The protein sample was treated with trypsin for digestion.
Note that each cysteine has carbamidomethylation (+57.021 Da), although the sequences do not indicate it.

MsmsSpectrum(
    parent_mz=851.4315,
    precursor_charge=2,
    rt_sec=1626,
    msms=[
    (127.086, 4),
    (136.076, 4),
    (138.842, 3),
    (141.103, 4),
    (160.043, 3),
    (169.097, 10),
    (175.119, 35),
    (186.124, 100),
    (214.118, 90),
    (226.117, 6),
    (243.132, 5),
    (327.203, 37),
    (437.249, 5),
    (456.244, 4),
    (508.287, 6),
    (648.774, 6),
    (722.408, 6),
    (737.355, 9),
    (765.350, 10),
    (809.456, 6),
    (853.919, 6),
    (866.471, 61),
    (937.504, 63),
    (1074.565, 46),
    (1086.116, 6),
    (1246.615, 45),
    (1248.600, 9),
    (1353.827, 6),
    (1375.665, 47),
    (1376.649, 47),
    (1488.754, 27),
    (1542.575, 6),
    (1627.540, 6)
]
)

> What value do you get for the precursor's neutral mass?
1700.848 Da, obtained as 2 × (m/z − 1.00728).

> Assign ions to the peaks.
175.119 y1 +R, 437.249 y3 +YV, 508.287 y4 +A, 722.408 y6 +LT, 809.456 y7 +S, 866.471 y8 +G, 937.504 y9 +A, 1074.565 y10 +H, 1246.615 y12 +GD, 1375.665 y13 +E, 1488.754 y14 +I, 214.118 b2 +NV, 327.203 b3 +I, 456.244 b4 +E, 765.350 b7 +GDH, 1248.600 b13-NH3, 186.124 a2, 737.355 a7, 243.132 internal IE, 136.076 immonium Y

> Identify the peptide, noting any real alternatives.
  NVIEGDHAGSLTAYVR - 99%

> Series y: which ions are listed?
y1, y3, y4, y6, y7, y8, y9, y10, y12, y13 and y14.

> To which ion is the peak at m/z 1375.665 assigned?
You are looking at y13 at m/z 1375.665, which corresponds to the last 13 residues (EGDHAGSLTAYVR), charge 1+.